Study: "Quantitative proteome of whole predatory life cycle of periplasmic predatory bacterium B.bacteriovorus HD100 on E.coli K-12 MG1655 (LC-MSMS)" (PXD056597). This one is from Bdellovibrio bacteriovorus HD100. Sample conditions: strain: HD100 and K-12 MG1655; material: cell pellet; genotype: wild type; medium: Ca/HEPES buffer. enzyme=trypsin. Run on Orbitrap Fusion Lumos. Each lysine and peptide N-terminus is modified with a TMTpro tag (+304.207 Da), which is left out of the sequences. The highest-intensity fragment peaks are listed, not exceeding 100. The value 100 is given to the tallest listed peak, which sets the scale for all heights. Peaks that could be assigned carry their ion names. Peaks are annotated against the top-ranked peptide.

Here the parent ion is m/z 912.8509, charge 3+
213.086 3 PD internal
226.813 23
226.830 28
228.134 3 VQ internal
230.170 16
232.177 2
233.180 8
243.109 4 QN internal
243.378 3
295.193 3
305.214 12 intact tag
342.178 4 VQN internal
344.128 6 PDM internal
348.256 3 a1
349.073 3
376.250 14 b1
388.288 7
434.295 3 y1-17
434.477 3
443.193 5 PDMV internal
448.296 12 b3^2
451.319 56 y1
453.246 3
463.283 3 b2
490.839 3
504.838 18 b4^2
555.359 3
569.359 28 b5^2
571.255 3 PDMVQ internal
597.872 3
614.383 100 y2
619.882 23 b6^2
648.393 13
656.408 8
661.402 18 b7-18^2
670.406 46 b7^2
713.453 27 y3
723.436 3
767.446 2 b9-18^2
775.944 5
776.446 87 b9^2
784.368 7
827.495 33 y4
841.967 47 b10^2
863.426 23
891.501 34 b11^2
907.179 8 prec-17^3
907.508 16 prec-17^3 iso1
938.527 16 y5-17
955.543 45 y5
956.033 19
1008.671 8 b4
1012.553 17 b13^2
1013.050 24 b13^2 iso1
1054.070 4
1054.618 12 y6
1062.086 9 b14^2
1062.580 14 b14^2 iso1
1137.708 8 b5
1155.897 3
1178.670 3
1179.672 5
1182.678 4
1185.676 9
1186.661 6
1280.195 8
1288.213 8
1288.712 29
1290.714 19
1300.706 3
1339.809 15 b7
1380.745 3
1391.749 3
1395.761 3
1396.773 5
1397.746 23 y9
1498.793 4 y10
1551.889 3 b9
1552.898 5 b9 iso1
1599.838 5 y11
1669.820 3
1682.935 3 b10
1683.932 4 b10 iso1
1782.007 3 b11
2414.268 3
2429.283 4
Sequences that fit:
1. ASKIETTPDMVQNVYK [0.99]
Mods: only the fixed ones; Formula: C103[13C]21H205N23[15N]6O36S; Calculated monoisotopic mass: 2735.5349 Da; Backbone bonds with an ion: 14 of 15; Protein: Aconitate hydratase A (leuC, Q6MJJ3); Taxon: Bdellovibrio bacteriovorus; Observed mass: 2735.531 Da; Order not fixed by the main ion series: P8-D9